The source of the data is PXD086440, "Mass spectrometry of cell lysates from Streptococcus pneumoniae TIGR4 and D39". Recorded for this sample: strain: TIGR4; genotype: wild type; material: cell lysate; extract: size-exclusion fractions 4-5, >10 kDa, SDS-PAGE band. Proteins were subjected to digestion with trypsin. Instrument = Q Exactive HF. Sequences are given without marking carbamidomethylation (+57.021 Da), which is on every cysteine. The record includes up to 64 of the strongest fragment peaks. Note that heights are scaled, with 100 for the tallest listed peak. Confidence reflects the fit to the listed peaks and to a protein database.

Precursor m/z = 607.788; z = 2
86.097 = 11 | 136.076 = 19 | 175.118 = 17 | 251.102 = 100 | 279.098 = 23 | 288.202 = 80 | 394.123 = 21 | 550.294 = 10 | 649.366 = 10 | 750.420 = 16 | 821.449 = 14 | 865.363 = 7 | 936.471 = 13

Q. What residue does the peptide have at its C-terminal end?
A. R = arginine.

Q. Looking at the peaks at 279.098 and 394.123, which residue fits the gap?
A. Observed 115.025, residue mass 115.027, matched to aspartate (D).

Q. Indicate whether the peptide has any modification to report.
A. No, there is none to report.

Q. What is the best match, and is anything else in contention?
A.
1. DYDATVFDIR (99%)

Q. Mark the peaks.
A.
m/z 86.10: L/I immonium
m/z 136.08: Y immonium
m/z 175.12: y(1)
m/z 251.10: a(2)
m/z 279.10: b(2)
m/z 288.20: y(2)
m/z 394.12: b(3)
m/z 550.29: y(4)
m/z 649.37: y(5)
m/z 750.42: y(6)
m/z 821.45: y(7)
m/z 936.47: y(8)

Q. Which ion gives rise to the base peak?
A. The ion observed at m/z 251.102 is a(2). It represents the first 2 residues (DY), charge 1+, minus CO.